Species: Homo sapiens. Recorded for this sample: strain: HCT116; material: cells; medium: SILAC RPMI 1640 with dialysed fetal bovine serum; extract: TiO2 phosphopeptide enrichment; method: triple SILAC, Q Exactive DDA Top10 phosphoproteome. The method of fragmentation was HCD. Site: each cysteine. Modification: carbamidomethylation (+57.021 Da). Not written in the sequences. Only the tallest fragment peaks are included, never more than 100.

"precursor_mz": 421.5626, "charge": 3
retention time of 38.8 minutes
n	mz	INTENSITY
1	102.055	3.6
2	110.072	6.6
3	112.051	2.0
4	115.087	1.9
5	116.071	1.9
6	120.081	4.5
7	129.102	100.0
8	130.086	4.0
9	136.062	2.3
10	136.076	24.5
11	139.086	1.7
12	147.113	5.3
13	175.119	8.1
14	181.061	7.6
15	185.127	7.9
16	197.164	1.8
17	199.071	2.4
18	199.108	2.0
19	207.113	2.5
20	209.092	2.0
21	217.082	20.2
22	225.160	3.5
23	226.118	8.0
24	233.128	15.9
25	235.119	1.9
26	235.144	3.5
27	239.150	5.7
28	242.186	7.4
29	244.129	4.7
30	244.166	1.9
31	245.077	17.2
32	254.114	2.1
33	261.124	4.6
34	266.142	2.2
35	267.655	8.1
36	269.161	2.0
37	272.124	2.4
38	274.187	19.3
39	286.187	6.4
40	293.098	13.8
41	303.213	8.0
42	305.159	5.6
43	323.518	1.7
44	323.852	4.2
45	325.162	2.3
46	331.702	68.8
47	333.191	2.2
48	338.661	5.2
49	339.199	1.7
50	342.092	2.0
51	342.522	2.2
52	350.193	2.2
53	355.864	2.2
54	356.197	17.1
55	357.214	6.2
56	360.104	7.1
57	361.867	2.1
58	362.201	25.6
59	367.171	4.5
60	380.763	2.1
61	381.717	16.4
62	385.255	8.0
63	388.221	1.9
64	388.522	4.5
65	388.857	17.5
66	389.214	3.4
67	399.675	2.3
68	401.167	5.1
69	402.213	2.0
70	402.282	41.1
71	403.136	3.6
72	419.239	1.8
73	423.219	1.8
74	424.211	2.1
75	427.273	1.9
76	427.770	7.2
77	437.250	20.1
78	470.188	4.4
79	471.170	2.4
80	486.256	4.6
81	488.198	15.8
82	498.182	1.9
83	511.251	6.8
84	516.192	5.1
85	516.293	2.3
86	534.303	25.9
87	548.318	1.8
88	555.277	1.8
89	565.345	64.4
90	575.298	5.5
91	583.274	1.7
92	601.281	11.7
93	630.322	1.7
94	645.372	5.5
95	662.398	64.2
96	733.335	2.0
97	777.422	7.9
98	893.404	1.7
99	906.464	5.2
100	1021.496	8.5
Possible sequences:
* LKDEDPYVRK [0.99]
Chemical formula: C56H91N15O18; Precursor error: -0.5 ppm; Matched intensity: 63%; Cleavages seen: 9 of 9; Neutral mass: 1261.666 Da; Residues whose order the peaks leave open: none
Annotated peaks: {"102.055": "immonium E", "129.102": "y1-18", "130.086": "y1-17", "136.076": "immonium Y", "147.113": "y1", "217.082": "int. DE-28", "225.160": "b2-17", "233.128": "int. PY-28", "235.119": "b4-17(2+)", "242.186": "b2", "244.129": "int. KD", "245.077": "int. DE", "261.124": "int. PY", "286.187": "y2-17", "303.213": "y2", "331.702": "y5(2+)", "339.199": "b3-18", "342.092": "int. DED-18", "357.214": "b3", "360.104": "int. DED", "385.255": "y3-17", "389.214": "y6(2+)", "402.282": "y3", "419.239": "int. YVR", "486.256": "b4", "488.198": "int. KDED", "511.251": "y8(2+)", "516.293": "int. PYVR", "548.318": "y4-17", "565.345": "y4", "575.298": "y9(2+)", "583.274": "b5-18", "601.281": "b5", "645.372": "y5-17", "662.398": "y5", "777.422": "y6", "906.464": "y7", "1021.496": "y8"}